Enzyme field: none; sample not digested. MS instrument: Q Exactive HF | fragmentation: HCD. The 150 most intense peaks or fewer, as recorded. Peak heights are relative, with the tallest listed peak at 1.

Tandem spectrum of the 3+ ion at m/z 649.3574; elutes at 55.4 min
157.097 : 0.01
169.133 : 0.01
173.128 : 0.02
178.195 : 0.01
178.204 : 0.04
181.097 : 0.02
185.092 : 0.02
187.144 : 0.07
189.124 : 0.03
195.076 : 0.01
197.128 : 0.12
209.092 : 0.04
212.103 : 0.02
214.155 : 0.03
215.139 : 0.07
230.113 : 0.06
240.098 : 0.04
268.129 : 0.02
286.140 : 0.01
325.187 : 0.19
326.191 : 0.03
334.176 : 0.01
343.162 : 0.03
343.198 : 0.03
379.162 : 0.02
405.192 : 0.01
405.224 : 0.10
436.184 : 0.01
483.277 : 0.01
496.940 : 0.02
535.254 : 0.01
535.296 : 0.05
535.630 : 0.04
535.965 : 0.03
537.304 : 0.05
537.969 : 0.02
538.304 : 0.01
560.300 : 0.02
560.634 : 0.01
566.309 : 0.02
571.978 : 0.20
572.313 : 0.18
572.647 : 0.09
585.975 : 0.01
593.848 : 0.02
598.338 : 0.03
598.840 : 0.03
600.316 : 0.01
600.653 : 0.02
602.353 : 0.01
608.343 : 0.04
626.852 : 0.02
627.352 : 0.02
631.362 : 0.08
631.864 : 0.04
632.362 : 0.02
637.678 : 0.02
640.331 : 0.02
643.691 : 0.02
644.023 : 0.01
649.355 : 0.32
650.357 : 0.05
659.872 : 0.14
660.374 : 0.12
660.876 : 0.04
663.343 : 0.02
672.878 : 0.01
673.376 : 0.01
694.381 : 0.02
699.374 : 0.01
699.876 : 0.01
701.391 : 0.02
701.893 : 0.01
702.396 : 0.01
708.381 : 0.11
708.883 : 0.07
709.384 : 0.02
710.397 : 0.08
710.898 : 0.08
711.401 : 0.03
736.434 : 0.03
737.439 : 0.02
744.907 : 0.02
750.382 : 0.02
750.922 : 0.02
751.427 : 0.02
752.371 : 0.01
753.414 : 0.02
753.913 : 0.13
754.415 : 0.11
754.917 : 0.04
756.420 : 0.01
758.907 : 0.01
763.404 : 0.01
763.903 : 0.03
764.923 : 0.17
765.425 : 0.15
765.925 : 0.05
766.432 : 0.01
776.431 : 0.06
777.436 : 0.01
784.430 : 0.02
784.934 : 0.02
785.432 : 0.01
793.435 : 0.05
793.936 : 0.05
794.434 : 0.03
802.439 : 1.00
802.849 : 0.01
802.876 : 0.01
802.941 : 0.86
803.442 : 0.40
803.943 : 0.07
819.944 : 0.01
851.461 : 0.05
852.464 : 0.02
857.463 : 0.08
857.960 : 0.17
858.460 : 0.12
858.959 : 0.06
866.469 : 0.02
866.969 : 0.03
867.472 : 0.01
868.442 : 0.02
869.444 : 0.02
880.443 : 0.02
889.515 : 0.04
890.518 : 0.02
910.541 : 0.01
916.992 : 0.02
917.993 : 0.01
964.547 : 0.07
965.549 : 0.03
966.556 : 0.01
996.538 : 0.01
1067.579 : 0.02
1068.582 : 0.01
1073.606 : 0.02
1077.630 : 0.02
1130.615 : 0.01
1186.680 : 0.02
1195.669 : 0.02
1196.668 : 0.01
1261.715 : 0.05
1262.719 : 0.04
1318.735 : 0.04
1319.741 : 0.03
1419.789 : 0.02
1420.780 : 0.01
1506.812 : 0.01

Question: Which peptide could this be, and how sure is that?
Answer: LTQPSTGPSLLDKAKGYLG - 99%

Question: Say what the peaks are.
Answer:
157.097  int(PS-CO)
185.092  int(PS)
187.144  a2
189.124  y2
197.128  b2-H2O
212.103  int(TQ-H2O)
215.139  b2
230.113  int(TQ)
268.129  int(PST-H2O)
286.140  int(PST)
325.187  b3-H2O
326.191  b3-H2O+i
334.176  y3-H2O
343.162  int(PSTG)
343.198  b3
535.296  y16^3
535.630  y16^3+i
535.965  y16^3+2i
537.304  y5
538.304  y5+i
608.343  y6
631.362  y12^2
631.864  y12^2+i
632.362  y12^2+2i
649.355  precursor^3
659.872  y13^2
660.374  y13^2+i
660.876  y13^2+2i
701.391  y14-H2O^2
701.893  y14-H2O^2+i
702.396  y14-H2O^2+2i
710.397  y14^2
710.898  y14^2+i
711.401  y14^2+2i
736.434  y7
737.439  y7+i
744.907  y15-H2O^2
753.913  y15^2
754.415  y15^2+i
754.917  y15^2+2i
793.435  y16-H2O^2
793.936  y16-H2O^2+i
794.434  y16-H2O^2+2i
802.439  y16^2
802.941  y16^2+i
803.442  y16^2+2i
803.943  y16^2+3i
851.461  y8
852.464  y8+i
857.463  y17-H2O^2
857.960  y17-NH3^2
858.460  y17-NH3^2+i
858.959  y17-NH3^2+2i
866.469  y17^2
866.969  y17^2+i
867.472  y17^2+2i
916.992  y18^2
964.547  y9
965.549  y9+i
966.556  y9+2i
1077.630  y10
1261.715  y12
1262.719  y12+i
1318.735  y13
1319.741  y13+i
1419.789  y14
1506.812  y15